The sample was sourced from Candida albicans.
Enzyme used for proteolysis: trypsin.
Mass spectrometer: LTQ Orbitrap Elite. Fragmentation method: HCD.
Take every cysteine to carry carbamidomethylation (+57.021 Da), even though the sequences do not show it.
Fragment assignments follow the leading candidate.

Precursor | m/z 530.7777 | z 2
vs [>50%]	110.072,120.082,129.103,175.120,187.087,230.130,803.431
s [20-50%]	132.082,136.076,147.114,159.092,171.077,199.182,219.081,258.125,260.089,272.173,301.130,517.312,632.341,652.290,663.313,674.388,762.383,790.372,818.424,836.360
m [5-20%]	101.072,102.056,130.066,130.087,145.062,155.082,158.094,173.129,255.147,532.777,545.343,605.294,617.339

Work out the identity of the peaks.
175.120 -> y1 +R, 545.343 -> y4 +ELK, 674.388 -> y5 +E, 803.431 -> y6 +E, 258.125 -> b2 +AW, 158.094 -> y1-NH3, 230.130 -> a2, 102.056 -> imm(E), 159.092 -> imm(W)

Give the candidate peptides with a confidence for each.
AWEEELKR
Reliability: 99%

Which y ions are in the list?
y1, y4, y5 and y6.

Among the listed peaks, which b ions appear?
b2.

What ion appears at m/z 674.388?
The ion at m/z 674.388 is y5, corresponding to the last 5 residues (EELKR), charge 1+.

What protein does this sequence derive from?
Multiple drug resistance-associated protein-like transporter 1 (MLT1, Q5A762), residues 281 to 288.